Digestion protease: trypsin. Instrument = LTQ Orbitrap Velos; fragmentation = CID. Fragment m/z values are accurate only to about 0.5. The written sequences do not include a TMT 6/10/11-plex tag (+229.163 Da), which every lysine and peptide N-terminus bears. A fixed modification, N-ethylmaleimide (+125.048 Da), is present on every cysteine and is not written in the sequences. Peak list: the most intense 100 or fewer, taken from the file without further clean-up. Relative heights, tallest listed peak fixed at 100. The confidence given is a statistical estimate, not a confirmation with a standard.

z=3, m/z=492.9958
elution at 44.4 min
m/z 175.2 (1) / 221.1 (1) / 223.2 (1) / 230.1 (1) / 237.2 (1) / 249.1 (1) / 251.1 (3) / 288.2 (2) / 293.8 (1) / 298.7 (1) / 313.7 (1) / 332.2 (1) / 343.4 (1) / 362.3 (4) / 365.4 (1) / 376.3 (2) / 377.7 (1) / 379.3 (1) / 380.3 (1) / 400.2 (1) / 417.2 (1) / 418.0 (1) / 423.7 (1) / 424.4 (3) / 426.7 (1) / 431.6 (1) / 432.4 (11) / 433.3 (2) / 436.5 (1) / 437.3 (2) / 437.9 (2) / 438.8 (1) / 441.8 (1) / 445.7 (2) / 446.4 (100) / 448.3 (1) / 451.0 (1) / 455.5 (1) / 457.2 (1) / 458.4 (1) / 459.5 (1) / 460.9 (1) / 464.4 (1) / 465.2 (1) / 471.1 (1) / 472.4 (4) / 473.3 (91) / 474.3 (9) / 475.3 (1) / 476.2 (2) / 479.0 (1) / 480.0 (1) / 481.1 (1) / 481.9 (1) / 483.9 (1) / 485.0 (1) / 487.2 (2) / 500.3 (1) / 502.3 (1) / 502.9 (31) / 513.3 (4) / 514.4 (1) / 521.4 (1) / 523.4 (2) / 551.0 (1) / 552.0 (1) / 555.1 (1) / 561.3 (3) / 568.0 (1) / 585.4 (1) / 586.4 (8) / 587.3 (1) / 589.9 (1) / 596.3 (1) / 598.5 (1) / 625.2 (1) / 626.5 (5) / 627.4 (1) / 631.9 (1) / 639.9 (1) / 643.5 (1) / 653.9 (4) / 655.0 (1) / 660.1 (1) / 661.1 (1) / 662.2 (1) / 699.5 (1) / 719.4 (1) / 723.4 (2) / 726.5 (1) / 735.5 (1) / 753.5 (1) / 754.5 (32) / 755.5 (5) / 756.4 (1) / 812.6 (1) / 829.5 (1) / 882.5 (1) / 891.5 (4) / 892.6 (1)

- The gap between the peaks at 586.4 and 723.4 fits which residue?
  The gap is 137.0, which matches histidine (H), residue mass 137.1.

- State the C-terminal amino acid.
  Lysine [K].

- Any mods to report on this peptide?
  Nope.

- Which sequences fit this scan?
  {"IGLIQHLPK": "near certain, 99%"}

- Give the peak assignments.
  [(362.3, "y4^2+"), (376.3, "y1"), (437.3, "b6-18^2+"), (446.4, "b6^2+"), (473.3, "y2"), (474.3, "y2 isotope"), (502.9, "b7^2+"), (513.3, "b3"), (514.4, "b3 isotope"), (586.4, "y3"), (587.3, "y3 isotope"), (626.5, "b4"), (627.4, "b4 isotope"), (723.4, "y4"), (754.5, "b5"), (755.5, "b5 isotope"), (891.5, "b6"), (892.6, "b6 isotope")]

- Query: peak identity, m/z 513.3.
  m/z 513.3 corresponds to b3, i.e. the first 3 residues (IGL), charge 1+.

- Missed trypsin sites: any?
  It has none.

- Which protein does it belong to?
  RING finger protein 11 (Rnf11, Q9QYK7), residues 74 to 82.

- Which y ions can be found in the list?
  y1, y2, y3 and y4.